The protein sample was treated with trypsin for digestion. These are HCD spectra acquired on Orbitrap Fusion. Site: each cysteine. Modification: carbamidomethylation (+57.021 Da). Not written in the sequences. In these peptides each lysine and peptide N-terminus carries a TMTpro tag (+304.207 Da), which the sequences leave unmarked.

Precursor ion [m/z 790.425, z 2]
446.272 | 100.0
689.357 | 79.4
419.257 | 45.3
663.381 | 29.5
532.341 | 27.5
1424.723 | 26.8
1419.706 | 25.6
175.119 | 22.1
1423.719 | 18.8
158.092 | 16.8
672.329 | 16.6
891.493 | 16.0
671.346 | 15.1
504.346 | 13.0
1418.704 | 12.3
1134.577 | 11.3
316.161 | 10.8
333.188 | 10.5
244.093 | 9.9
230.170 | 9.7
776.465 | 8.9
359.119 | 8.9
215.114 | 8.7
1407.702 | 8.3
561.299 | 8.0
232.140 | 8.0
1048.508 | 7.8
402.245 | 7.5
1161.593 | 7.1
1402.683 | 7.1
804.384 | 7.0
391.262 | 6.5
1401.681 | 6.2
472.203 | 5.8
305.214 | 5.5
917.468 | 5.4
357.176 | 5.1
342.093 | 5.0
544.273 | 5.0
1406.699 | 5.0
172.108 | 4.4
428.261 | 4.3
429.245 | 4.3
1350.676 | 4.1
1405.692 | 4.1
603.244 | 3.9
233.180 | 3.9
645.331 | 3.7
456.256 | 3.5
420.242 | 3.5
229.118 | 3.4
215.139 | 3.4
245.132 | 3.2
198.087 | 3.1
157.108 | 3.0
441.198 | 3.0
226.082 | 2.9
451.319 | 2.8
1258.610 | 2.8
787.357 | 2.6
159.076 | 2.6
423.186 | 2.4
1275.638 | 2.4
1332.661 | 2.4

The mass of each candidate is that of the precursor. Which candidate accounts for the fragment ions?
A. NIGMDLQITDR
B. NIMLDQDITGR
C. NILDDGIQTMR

Answer: B
Series b and y, matched ions: 5 for A, 16 for B and 5 for C.

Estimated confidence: firm
Fragment annotation: 157.108 y1-H2O, 158.092 y1-NH3, 159.076 internal TG, 175.119 y1, 215.114 y2-NH3, 215.139 internal IT, 229.118 internal LD, 232.140 y2, 244.093 internal DQ, 245.132 internal IM, 305.214 intact tag, 316.161 y3-NH3, 333.188 y3, 357.176 internal LDQ, 359.119 internal DQD, 391.262 a1, 419.257 b1, 428.261 y4-H2O, 429.245 y4-NH3, 446.272 y4, 472.203 internal LDQD, 504.346 a2, 532.341 b2, 544.273 y5-NH3, 561.299 y5, 663.381 b3, 671.346 y6-H2O, 672.329 y6-NH3, 689.357 y6, 776.465 b4, 787.357 y7-NH3, 804.384 y7, 891.493 b5, 917.468 y8, 1048.508 y9, 1134.577 b7, 1161.593 y10